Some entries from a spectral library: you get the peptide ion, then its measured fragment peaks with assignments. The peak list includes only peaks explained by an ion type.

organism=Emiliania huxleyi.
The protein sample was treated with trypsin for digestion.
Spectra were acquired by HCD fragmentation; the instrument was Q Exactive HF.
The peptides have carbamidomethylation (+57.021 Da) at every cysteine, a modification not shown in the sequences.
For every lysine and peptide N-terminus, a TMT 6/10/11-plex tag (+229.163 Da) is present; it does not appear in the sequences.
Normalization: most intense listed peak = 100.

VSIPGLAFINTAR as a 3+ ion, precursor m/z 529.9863
120.081=100 [imm. F] 155.082=24 [internal PG] 158.093=9 [y_1-NH3] 173.092=23 [internal TA] 175.119=31 [y_1] 191.118=17 [internal AF-CO] 198.088=3 [internal NT-H2O] 216.098=9 [internal NT]
219.113=7 [internal AF] 228.135=5 [internal IN] 229.130=5 [y_2-NH3] 230.171=80 [intact tag] 246.156=6 [y_2] 268.166=11 [internal IPG] 301.244=13 [a_1] 329.239=26 [b_1]
330.177=3 [y_3-NH3] 347.204=7 [y_3] 388.276=5 [a_2] 398.260=15 [b_2-H2O] 416.271=57 [b_2] 443.237=4 [y_4-H2O] 444.221=11 [y_4-NH3] 461.247=41 [y_4]
501.360=17 [a_3] 511.345=14 [b_3-H2O] 557.305=3 [y_5-NH3] 574.332=35 [y_5] 626.408=3 [b_4] 655.435=3 [a_5] 683.430=55 [b_5] 721.400=16 [y_6]
768.520=3 [a_6] 792.437=12 [y_7] 796.514=7 [b_6] 867.550=5 [b_7] 962.543=3 [y_9]
Certainty: confident